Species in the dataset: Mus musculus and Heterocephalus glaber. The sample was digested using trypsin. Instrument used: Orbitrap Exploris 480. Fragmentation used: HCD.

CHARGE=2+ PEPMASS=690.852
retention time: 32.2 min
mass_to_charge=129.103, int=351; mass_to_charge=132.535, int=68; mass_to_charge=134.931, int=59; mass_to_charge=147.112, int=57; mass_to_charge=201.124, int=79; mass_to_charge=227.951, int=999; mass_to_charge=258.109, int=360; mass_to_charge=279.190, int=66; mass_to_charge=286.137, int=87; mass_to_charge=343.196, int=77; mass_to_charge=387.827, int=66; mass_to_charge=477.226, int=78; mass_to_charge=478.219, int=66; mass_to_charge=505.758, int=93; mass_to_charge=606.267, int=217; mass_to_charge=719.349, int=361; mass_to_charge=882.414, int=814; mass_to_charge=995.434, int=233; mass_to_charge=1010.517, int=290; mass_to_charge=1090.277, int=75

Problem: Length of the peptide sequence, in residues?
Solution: Length: 12 residues.

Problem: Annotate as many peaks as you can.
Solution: 477.226 is y(4); 606.267 is y(5); 719.349 is y(6); 882.414 is y(7); 1010.517 is y(8); 505.758 is y(8) 2+; 258.109 is b(3)

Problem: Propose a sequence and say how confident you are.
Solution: AADLKYIEAC[+57.0215]AR - very strong, 99%